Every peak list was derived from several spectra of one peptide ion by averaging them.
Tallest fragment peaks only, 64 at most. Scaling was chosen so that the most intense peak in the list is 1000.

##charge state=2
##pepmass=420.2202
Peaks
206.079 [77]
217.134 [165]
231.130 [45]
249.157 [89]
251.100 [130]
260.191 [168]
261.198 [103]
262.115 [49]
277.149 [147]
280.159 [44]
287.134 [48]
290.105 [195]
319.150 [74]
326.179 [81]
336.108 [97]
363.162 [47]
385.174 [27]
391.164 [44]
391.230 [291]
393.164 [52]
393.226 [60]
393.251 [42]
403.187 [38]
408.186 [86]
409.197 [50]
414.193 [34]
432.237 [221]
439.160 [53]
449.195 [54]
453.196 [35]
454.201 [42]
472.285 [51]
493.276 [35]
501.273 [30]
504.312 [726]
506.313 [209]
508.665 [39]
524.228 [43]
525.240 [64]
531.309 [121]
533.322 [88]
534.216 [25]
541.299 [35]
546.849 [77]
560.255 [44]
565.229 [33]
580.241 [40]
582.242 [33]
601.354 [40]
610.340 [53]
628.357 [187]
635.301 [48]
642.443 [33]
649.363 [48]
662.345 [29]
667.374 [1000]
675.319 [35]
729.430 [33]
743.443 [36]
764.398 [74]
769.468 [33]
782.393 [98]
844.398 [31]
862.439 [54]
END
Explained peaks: 260.19 y2 +IK, 391.23 y3 +M, 504.31 y4 +L, 667.37 y5 +Y, 782.39 y6 +D, 336.11 b3 +GDY, 449.20 b4 +L, 580.24 b5 +M, 764.40 y6-H2O, 675.32 b6-H2O, 249.16 internal YL-CO, 277.15 internal YL, 408.19 internal YLM, 409.20 internal YLM isotope
First choice: GDYLMIK (98%)
Explained intensity: 48%

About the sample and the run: Biological source: Zea mays. Fragment ions were generated by CID.